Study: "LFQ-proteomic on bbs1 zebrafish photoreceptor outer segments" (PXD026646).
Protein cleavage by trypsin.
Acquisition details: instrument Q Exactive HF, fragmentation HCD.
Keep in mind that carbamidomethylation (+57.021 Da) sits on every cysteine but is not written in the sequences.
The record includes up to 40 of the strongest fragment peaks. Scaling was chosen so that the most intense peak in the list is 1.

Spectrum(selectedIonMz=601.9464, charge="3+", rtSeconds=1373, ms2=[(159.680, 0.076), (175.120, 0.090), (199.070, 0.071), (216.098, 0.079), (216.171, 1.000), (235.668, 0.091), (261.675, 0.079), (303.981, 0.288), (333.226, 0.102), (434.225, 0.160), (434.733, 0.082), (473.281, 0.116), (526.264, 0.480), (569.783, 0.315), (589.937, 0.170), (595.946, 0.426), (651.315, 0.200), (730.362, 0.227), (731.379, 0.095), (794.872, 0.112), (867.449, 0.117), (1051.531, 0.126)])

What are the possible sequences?
QSEGTYSPSHQEVAGAR (99%)

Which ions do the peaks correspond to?
175.120  y1
199.070  b2-NH3
216.098  b2
434.225  y8++
473.281  y5
526.264  y10++
569.783  y11++
595.946  precursor-H2O+++
651.315  y12++
730.362  y14++
794.872  y15++
867.449  y8
1051.531  y10

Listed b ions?
b2.

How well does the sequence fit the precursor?
The calculated m/z equals 601.9467; accordingly, the error equals -0.5 ppm.

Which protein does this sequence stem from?
Crb2 (crb2a, Q1A5L2), residues 1434 to 1450.